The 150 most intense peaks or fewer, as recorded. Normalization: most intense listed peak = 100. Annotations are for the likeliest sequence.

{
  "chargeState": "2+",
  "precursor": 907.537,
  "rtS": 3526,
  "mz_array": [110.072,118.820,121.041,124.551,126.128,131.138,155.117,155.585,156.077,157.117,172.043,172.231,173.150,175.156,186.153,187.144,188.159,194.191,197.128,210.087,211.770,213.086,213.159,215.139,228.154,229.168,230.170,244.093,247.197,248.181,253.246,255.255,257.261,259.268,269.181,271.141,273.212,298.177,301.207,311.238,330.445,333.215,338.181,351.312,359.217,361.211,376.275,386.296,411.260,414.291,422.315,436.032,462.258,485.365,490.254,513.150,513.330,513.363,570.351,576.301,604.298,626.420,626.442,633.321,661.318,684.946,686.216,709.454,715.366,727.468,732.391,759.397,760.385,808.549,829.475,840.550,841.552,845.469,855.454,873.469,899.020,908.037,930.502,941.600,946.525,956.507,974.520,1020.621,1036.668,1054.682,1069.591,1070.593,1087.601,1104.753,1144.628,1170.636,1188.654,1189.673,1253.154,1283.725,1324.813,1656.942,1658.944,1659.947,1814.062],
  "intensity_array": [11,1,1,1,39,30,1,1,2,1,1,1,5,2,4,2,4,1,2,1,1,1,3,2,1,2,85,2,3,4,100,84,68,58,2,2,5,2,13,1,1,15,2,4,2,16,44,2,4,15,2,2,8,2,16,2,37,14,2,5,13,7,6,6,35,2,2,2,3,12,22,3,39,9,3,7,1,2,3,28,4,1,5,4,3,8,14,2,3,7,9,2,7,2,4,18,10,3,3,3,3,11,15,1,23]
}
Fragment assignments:
376.275	y1
513.330	y2
626.420	y3
727.468	y4
840.550	y5
941.600	y6
1054.682	y7
1324.813	y10
361.211	b1
490.254	b2
604.298	b3
661.318	b4
760.385	b5
873.469	b6
974.520	b7
1087.601	b8
1188.654	b9
709.454	y4-H2O
1036.668	y7-H2O
855.454	b6-H2O
956.507	b7-H2O
1069.591	b8-H2O
1170.636	b9-H2O
1283.725	b10-H2O
333.215	a1
462.258	a2
576.301	a3
633.321	a4
732.391	a5
946.525	a7
899.020	parent-NH3^2
1814.062	parent
271.141	NGV internal
110.072	imm. H
230.170	intact tag
126.128	reporter ion
131.138	reporter ion
841.552	y5 M+1
1070.593	b8-H2O M+1
Sequence: (tmt)-MENGVLTLTLHK(tmt) 99%
Elemental formula: C75[13C]8H142N18[15N]2O22S | Calculated monoisotopic mass: 1813.0537 Da | Matched intensity: 54% | Bond coverage: 11 of 11 | Precursor neutral mass: 1813.059 Da | Order taken from the database: none

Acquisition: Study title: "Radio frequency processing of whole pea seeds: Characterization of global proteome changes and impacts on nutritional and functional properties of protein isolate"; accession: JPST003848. Taxonomy: Lathyrus oleraceus subsp. oleraceus. Experimental condition: material: seed protein isolate. Proteins were cut into peptides with trypsin. Spectrometer: Q Exactive.